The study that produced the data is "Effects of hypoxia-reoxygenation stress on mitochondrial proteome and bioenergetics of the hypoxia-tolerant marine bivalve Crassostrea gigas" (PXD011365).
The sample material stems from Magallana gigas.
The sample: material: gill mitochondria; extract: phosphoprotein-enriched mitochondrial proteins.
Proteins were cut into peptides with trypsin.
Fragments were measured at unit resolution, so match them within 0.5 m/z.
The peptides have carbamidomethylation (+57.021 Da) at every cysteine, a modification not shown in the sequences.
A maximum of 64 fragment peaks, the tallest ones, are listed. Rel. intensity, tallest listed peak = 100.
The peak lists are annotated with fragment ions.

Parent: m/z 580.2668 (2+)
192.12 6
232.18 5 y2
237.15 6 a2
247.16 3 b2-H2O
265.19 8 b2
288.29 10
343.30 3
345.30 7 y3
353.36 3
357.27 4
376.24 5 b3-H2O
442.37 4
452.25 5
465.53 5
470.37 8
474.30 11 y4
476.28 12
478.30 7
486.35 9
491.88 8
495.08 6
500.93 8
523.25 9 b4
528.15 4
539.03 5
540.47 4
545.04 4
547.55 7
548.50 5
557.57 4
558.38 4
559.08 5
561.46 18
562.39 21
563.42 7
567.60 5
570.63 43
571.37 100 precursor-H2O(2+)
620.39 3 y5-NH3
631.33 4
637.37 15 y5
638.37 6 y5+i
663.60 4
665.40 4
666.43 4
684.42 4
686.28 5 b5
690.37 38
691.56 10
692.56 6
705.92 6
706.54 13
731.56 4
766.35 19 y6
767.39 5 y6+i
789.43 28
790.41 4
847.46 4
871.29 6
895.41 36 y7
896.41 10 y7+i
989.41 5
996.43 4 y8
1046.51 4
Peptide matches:
#1 YTEEYELGR | firm
Error: -0.2 ppm
Bonds covered: 7 of 8
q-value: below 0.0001
Neutral mass: 1158.519 Da